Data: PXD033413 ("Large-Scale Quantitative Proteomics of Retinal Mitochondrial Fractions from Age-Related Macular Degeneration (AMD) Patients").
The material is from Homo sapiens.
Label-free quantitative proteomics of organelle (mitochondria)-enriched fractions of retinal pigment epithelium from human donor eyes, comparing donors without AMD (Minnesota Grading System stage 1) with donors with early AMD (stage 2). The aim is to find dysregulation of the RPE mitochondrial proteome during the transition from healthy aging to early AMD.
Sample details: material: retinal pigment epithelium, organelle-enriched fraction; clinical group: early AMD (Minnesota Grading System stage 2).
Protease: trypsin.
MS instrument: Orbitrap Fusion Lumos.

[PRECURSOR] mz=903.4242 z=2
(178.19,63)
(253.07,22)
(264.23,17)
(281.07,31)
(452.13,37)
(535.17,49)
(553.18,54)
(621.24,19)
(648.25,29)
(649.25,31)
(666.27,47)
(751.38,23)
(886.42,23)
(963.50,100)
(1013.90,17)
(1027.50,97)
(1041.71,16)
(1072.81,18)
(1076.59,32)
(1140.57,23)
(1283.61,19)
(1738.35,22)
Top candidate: C[Pyro-carbamidomethyl]HGNTLLPQFLGM[Oxidation]YR
Match probability: 35%
Precursor neutral mass: 1804.834 Da
Explained peaks:
(178.19,63) (none)
(253.07,22) (a2)
(264.23,17) (none)
(281.07,31) (b2)
(452.13,37) (b4)
(535.17,49) (b5-18)
(553.18,54) (b5)
(621.24,19) (none)
(648.25,29) (b6-18)
(649.25,31) (none)
(666.27,47) (b6)
(751.38,23) (none)
(886.42,23) (none)
(963.50,100) (y8-64)
(1013.90,17) (none)
(1027.50,97) (y8)
(1041.71,16) (none)
(1072.81,18) (none)
(1076.59,32) (y9-64)
(1140.57,23) (y9)
(1283.61,19) (none)
(1738.35,22) (none)